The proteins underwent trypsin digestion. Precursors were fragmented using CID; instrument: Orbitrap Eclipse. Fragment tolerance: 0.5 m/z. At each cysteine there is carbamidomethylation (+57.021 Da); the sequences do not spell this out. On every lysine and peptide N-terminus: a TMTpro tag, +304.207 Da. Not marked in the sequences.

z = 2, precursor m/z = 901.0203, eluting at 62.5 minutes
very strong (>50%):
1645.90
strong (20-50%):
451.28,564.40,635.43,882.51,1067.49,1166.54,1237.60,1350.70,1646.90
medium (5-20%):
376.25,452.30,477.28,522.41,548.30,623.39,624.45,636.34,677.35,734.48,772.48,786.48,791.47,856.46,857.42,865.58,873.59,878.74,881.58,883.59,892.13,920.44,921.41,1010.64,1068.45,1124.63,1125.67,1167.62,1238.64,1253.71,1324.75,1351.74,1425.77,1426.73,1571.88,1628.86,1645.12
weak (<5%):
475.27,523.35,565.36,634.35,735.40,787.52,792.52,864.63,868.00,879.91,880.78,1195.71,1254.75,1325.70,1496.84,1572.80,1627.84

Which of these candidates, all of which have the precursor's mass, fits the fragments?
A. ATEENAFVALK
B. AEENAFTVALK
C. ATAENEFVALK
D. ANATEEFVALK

C

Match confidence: confident
Marked peaks: y(1) 451.28, b(8) 1166.54, y(3) 635.43, b(9) 1237.60, b(10) 1350.70, b(7) 1067.49, y(2) 564.40, b(6) 920.44, y(7) 1124.63, b(4) 677.35, y(10) 1425.77, y(4) 734.48, y(5) 881.58, b(1) 376.25, b(3) 548.30, precursor-H2O++ 892.13, b(10) 13C 1351.74, y(1) 13C 452.30, b(8) 13C 1167.62, y(9) 1324.75, y(8) 1253.71, b(9) 13C 1238.64, b(5) 791.47, y(6) 1010.64, b(2) 477.28, b(7) 13C 1068.45, b(6) 13C 921.41, y(7) 13C 1125.67, y(3) 13C 636.34, y(10) 13C 1426.73, b(5) 13C 792.52, y(4) 13C 735.40, y(9) 13C 1325.70, y(2) 13C 565.36, y(5)-NH3 864.63, y(8) 13C 1254.75